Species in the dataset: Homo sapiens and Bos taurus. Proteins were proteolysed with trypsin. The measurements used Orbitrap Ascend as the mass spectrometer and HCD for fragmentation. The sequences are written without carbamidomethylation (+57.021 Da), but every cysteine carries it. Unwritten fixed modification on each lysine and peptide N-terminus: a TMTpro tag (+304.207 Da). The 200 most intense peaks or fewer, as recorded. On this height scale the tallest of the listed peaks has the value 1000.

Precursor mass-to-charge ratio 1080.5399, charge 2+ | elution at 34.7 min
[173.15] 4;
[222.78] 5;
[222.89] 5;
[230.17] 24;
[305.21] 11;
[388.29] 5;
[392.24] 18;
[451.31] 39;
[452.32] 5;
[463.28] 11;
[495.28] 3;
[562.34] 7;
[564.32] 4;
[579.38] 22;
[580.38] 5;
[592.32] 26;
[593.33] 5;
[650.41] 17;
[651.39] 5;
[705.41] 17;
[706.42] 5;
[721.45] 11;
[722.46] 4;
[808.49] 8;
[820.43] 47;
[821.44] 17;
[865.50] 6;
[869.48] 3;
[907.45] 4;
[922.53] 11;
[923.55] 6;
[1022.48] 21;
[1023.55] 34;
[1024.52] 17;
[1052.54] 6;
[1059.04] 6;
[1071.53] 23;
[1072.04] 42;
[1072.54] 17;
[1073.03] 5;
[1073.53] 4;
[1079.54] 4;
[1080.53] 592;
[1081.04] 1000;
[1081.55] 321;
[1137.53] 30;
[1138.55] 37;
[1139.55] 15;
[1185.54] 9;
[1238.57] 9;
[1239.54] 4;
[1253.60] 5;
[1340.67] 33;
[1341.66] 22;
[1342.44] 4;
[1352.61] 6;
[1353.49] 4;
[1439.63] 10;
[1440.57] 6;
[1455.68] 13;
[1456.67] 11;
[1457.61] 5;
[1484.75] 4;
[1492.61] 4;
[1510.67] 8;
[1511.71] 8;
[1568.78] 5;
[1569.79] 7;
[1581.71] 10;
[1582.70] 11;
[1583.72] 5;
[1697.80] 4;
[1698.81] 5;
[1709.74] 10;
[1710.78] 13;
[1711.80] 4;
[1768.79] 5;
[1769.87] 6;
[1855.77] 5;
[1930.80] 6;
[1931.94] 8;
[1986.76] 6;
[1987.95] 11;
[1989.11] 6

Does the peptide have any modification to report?
Nope.

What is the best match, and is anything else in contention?
SAEIDSDDTGGSAAQK [confident, 99%]

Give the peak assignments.
305.21 → tag ion
392.24 → b1
451.31 → y1
452.32 → y1 iso1
463.28 → b2
562.34 → y2-17
564.32 → a3
579.38 → y2
580.38 → y2 iso1
592.32 → b3
593.33 → b3 iso1
650.41 → y3
705.41 → b4
721.45 → y4
722.46 → y4 iso1
808.49 → y5
820.43 → b5
821.44 → b5 iso1
865.50 → y6
907.45 → b6
922.53 → y7
1022.48 → b7
1071.53 → precursor-18(2+)
1072.04 → precursor-17(2+)
1072.54 → precursor-17(2+) iso1
1137.53 → b8
1238.57 → b9
1253.60 → y10
1340.67 → y11
1341.66 → y11 iso1
1352.61 → b11
1439.63 → b12
1455.68 → y12
1456.67 → y12 iso1
1510.67 → b13
1568.78 → y13
1569.79 → y13 iso1
1581.71 → b14
1582.70 → b14 iso1
1583.72 → b14 iso2
1697.80 → y14
1698.81 → y14 iso1
1709.74 → b15

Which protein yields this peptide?
Kinesin-1 heavy chain (KIF5B, P33176, Homo sapiens), residues 814 to 829; the same sequence is also encoded elsewhere (other genes: 1).